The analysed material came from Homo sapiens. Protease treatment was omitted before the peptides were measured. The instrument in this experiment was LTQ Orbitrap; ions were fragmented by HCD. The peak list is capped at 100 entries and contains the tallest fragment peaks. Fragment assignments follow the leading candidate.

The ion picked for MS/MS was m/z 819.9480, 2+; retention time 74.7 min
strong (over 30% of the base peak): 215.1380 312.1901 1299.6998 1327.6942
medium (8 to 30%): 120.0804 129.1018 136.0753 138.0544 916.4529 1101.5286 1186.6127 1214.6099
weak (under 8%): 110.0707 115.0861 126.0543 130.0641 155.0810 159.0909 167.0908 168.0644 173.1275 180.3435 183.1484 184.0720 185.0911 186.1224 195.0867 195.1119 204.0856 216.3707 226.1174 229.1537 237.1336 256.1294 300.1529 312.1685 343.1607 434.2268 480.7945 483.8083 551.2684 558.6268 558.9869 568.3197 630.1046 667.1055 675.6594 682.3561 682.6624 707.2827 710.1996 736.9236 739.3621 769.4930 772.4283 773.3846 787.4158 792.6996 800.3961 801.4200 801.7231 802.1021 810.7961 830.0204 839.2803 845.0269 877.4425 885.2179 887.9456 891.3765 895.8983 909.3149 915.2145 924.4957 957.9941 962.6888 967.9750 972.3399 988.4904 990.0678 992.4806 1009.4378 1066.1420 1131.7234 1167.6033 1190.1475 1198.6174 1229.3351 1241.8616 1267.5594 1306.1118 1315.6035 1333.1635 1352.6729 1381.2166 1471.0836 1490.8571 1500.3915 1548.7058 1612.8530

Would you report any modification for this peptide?
Modifications to report: none.

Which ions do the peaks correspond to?
120.0804 → imm(F)
185.0911 → b2
195.1119 → internal PP
215.1380 → y2
256.1294 → b3
312.1901 → y3
551.2684 → b10^2
801.4200 → b7
916.4529 → b8
1101.5286 → b10
1186.6127 → a11
1214.6099 → b11
1299.6998 → a12
1327.6942 → b12

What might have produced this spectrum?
{"SPAFRIEDANLIPPV": "99%"}

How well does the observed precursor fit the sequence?
With a calculated m/z of 819.9461, the error comes to +2.3 ppm.

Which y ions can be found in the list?
y2 and y3.

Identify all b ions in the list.
b2, b3, b7, b8, b10, b11 and b12.